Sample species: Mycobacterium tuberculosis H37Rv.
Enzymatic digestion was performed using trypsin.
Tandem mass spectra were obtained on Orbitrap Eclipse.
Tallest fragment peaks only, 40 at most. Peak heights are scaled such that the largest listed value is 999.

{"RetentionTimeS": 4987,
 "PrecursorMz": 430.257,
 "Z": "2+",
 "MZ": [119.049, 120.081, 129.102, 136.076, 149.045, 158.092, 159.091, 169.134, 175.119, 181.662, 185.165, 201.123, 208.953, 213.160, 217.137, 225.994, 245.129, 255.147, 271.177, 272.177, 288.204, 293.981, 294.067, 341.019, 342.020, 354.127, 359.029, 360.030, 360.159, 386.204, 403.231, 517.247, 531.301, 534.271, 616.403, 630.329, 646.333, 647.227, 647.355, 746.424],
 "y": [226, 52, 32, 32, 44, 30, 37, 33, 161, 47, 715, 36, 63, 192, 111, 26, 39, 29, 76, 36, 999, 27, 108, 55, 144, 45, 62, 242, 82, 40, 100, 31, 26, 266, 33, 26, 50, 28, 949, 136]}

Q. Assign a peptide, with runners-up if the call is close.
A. LVIMDLR
Probability correct: 99%

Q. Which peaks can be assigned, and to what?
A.
288.204 → y2
647.355 → y5
185.165 → a2
534.271 → y4
213.160 → b2
175.119 → y1
746.424 → y6
403.231 → y3
360.159 → internal-IMD
271.177 → y2-NH3
386.204 → y3-NH3
517.247 → y4-NH3
158.092 → y1-NH3
630.329 → y5-NH3

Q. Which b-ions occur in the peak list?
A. b2.

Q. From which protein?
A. Probable iron-sulfur-binding reductase (Rv0338c, O33268), residues 318 to 324.

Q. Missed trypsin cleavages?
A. There are none.

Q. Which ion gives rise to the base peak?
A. mz=288.204; ion=y2; description=the last 2 residues (LR), charge 1+